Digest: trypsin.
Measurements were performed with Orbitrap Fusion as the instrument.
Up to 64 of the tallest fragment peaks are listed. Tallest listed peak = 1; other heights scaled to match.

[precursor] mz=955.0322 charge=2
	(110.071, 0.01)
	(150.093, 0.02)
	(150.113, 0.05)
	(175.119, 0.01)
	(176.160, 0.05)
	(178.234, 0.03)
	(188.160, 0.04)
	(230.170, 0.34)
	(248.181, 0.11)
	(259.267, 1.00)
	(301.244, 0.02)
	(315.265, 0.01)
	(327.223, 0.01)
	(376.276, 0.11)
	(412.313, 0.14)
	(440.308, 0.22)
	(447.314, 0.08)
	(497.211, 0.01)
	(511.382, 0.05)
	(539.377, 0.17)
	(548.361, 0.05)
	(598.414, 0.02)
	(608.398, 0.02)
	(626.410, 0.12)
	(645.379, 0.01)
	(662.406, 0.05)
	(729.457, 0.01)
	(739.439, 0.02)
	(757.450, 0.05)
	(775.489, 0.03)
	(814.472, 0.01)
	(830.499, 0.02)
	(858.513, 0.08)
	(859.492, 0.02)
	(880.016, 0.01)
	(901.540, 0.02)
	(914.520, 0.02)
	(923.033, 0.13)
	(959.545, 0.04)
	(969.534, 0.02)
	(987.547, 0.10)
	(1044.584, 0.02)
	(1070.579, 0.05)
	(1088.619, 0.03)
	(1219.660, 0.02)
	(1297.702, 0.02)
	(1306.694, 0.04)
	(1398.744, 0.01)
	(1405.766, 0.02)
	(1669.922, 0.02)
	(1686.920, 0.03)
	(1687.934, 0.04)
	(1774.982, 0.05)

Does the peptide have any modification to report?
Affirmative: a TMT 6/10/11-plex tag on the N-terminus, oxidation on M8 and a TMT 6/10/11-plex tag on K13.

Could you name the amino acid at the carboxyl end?
Lysine, written K.

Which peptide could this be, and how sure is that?
1. [+229.1629]-PLVSMTEM[+15.9949]LNTAK[+229.1629], confident

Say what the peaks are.
y1 (376.276), y2 (447.314), y3 (548.361), y4 (662.406), y5 (775.489), b1 (327.223), b2 (440.308), b3 (539.377), b4 (626.410), b5 (757.450), b7 (987.547), y4-NH3 (645.379), y8-CH4SO (1088.619), y9-CH4SO (1219.660), y10-CH4SO (1306.694), y11-CH4SO (1405.766), b4-H2O (608.398), b5-H2O (739.439), b7-H2O (969.534), b8-CH4SO (1070.579), b10-CH4SO (1297.702), b11-CH4SO (1398.744), a2 (412.313), a3 (511.382), a4 (598.414), a5 (729.457), a7 (959.545), p-CH4SO^2 (923.033), whole tag (230.170)

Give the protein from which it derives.
Probable fructose-bisphosphate aldolase (fbaA, P13243), residues 2 to 14.

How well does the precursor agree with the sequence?
The theoretical value, m/z 955.0306, yields a relative error of +1.7 ppm.